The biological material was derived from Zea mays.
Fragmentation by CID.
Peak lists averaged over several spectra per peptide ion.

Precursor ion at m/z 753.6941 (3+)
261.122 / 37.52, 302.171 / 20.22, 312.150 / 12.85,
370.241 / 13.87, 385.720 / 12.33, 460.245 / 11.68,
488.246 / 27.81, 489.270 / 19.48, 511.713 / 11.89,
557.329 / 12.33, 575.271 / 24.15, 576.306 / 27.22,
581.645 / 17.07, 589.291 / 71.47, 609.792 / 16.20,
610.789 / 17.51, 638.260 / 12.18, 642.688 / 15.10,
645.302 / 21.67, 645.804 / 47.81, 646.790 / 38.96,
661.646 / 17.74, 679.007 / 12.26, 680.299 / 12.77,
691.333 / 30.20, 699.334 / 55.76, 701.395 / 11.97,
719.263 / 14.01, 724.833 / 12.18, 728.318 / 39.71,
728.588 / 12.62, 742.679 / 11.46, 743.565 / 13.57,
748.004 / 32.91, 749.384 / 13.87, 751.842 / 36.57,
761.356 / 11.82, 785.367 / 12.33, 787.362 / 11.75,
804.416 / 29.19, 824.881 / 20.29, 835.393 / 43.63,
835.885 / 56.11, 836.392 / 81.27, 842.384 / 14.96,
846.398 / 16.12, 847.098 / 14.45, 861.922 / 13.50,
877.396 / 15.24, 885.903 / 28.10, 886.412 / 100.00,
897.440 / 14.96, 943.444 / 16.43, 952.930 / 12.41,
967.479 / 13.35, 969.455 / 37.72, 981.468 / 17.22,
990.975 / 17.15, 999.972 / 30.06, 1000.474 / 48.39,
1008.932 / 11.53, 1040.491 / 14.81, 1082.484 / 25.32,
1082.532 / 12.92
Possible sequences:
1. YPNITPAPDAHDYLN[Deamidated]SSINR | confident
Mods: deamidation on N15
Elemental formula: C99H147N27O34
Monoisotopic mass: 2258.0604 Da
Matched intensity: 62%
Bond coverage: 13 of 19
Stretches of unproven order: N3-I4, P8-D9, H11-D12, S17-R20
Assignments: 261.12 -> b2, 488.25 -> b4, 489.27 -> y4, 576.31 -> y5, 589.29 -> b5, 645.80 -> y11++, 646.79 -> b12++, 691.33 -> y6, 699.33 -> y19+++, 728.32 -> b13++, 748.00 -> precursor-NH3+++, 751.84 -> y13++, 787.36 -> y14++, 804.42 -> y7, 835.89 -> y15++, 836.39 -> y15++ M+1, 842.38 -> b15++, 877.40 -> b16-NH3++, 885.90 -> b16++, 886.41 -> y16++, 967.48 -> y8, 969.46 -> b9, 990.98 -> y18-H2O++, 999.97 -> y18++, 1000.47 -> y18++ M+1, 1040.49 -> b10